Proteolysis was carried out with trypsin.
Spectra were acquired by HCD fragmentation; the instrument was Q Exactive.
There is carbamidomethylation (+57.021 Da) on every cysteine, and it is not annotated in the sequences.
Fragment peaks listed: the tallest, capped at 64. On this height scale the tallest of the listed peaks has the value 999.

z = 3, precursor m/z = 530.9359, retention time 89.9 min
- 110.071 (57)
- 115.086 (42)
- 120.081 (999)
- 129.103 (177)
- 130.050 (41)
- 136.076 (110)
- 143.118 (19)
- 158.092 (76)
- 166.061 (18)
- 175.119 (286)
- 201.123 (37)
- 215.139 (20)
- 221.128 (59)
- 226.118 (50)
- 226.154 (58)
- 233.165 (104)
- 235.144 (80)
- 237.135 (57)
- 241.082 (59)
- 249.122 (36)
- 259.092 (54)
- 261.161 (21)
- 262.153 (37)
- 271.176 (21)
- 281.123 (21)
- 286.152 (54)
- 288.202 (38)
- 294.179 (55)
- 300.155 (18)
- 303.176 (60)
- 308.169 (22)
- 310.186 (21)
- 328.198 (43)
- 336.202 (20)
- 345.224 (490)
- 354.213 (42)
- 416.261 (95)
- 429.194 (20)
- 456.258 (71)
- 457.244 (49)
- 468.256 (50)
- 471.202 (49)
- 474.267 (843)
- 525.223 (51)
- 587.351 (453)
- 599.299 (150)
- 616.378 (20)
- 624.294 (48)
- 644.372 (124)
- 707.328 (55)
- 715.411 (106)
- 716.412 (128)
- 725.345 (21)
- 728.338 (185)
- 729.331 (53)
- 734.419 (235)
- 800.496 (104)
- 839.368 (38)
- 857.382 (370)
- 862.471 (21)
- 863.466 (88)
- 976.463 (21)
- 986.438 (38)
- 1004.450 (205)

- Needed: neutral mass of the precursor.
  Mass (neutral) 1589.786 Da, computed as (m/z − 1.00728) × 3.

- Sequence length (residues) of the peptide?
  Residue count: 14.

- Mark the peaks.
  120.081 (immonium F), 158.092 (y1-NH3), 175.119 (y1), 226.118 (b5-NH3 2+), 226.154 (b2), 233.165 (internal FI-CO), 241.082 (internal EE-H2O), 259.092 (internal EE), 261.161 (internal FI), 271.176 (y2-NH3), 288.202 (y2), 294.179 (y5 2+), 300.155 (b6 2+), 328.198 (y3-NH3), 336.202 (b3-H2O), 345.224 (y3), 354.213 (b3), 429.194 (b8 2+), 456.258 (y4-H2O), 457.244 (y4-NH3), 468.256 (b5), 471.202 (internal PQGGM), 474.267 (y4), 587.351 (y5), 599.299 (b6), 716.412 (y6-H2O), 728.338 (b7), 734.419 (y6), 839.368 (b8-H2O), 857.382 (b8), 863.466 (y7), 986.438 (b9-H2O), 1004.450 (b9)

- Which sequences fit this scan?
  KPQGGMEEFIEGLR
Confidence in the match: 0.99

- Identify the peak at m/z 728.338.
  Ion: b7. m/z: 728.338. Corresponds to the first 7 residues (KPQGGME), charge 1+.

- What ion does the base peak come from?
  m/z 120.081 represents immonium F, namely the immonium ion of phenylalanine.

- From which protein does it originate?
  EF-hand domain-containing protein (NEMVEDRAFT_v1g160631, A7RMQ1), residues 75 to 88.

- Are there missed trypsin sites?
  Zero.